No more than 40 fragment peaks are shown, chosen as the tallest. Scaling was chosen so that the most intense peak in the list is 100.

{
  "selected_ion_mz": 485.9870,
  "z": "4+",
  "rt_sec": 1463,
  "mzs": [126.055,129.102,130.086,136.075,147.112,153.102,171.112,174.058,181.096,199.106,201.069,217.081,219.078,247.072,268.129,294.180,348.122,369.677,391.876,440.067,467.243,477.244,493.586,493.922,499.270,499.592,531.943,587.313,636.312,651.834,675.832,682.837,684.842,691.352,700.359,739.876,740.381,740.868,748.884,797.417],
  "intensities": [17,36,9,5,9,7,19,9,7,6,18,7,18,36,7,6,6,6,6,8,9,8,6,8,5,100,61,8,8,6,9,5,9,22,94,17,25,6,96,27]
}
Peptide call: MDTPPPEERLEKQNEK
Conf.: 90%
Other possibilities: none found
Monoisotopic mass: 1939.9309 Da
Peak assignments: y1-H2O at 129.102, y1-NH3 at 130.086, y1 at 147.112, int TP-CO at 171.112, int TP-H2O at 181.096, int TP at 199.106, int DT at 217.081, a2 at 219.078, b2 at 247.072, b3 at 348.122, y9+++ at 391.876, y11+++ at 467.243, y12+++ at 499.592, y13+++ at 531.943, y9++ at 587.313, y10++ at 651.834, y11-H2O++ at 691.352, y11++ at 700.359, y12-H2O++ at 739.876, y12-NH3++ at 740.381, y12++ at 748.884, y13++ at 797.417

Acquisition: The material is from Homo sapiens. Protease: trypsin. Tandem mass spectra were obtained by HCD.